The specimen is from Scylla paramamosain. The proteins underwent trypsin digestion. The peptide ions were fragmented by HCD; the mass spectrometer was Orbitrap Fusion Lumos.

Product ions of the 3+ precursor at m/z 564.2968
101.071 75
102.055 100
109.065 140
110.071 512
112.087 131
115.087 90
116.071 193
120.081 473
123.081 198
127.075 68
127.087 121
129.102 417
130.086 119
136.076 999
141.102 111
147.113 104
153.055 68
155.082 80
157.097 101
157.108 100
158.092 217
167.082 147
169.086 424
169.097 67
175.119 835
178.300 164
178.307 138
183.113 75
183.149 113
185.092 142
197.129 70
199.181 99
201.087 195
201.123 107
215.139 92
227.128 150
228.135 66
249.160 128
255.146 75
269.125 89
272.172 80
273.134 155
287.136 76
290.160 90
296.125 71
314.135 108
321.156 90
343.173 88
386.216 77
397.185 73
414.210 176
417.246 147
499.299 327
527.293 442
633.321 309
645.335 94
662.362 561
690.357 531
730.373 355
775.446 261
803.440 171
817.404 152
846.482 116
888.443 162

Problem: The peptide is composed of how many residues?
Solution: 15 residues long.

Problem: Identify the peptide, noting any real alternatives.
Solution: RGEALYLASPSELER
Certainty: near certain, 99%

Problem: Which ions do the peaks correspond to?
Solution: 175.119 [y1], 417.246 [y3], 633.321 [y5], 730.373 [y6], 817.404 [y7], 888.443 [y8], 343.173 [b3], 414.210 [b4], 527.293 [b5], 690.357 [b6], 803.440 [b7], 157.108 [y1-18], 158.092 [y1-17], 287.136 [y2-17], 397.185 [b4-17], 255.146 [b5-18(2+)], 386.216 [a4], 499.299 [a5], 662.362 [a6], 775.446 [a7], 296.125 [internal-PSE-18], 314.135 [internal-PSE], 102.055 [E immonium], 112.087 [R-17 immonium], 136.076 [Y immonium]

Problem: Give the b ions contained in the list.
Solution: b3, b4, b5, b6 and b7.

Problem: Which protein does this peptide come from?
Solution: Uncharacterized protein (O3P69_019719, A0AAW0T121), residues 630 to 644.